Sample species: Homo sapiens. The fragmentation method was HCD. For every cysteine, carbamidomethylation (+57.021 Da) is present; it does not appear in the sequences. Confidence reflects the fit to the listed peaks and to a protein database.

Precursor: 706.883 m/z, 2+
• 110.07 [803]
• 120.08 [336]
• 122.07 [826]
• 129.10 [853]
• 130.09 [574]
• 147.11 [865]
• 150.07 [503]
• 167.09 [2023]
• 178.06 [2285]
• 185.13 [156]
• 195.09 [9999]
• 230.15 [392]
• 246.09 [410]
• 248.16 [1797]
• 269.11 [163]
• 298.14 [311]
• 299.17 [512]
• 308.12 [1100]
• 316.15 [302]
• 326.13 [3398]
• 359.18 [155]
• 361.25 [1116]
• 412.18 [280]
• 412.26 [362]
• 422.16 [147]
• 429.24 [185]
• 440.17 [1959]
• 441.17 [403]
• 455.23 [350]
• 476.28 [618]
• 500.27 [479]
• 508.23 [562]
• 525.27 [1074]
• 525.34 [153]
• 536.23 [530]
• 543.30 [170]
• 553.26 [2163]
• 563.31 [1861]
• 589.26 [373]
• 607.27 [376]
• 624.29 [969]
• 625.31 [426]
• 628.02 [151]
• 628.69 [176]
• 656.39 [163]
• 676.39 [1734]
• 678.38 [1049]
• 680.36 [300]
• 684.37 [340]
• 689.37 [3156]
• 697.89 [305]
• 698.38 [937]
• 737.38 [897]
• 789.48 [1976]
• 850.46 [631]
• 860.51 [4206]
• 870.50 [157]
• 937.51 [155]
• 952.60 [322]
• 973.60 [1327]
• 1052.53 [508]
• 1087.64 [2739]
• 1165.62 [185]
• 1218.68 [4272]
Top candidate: GHMNIALLSDLTK (confidence 0.99)
Modifications: none | Formula: C61H105N17O19S | Cleavages seen: 12 of 12 | From protein: Thioredoxin-dependent peroxide reductase, mitochondrial (PRDX3, P30048) | Residues whose order the peaks leave open: none
Marked peaks: 195.09 = b2, 1218.68 = y11, 860.51 = y8, 326.13 = b3, 1087.64 = y10, 553.26 = b5, 167.09 = a2, 789.48 = y7, 440.17 = b4, 563.31 = y5, 248.16 = y2, 676.39 = y6, 973.60 = y9, 361.25 = y3, 308.12 = b3-H2O, 525.27 = a5, 678.38 = y12++, 624.29 = b6, 698.38 = precursor-NH3++, 737.38 = b7, 147.11 = y1, 129.10 = y1-H2O, 110.07 = H immonium, 850.46 = b8, 476.28 = y4, 130.09 = y1-NH3, 536.23 = b5-NH3, 299.17 = internal-NIA, 1052.53 = b10, 246.09 = internal-MN, 230.15 = y2-H2O, 607.27 = b6-NH3, 412.26 = internal-NIAL, 298.14 = internal-LSD-H2O, 697.89 = precursor-H2O++, 316.15 = internal-LSD, 412.18 = a4, 269.11 = internal-HM, 185.13 = internal-IA, 359.18 = internal-MNI, 422.16 = b4-H2O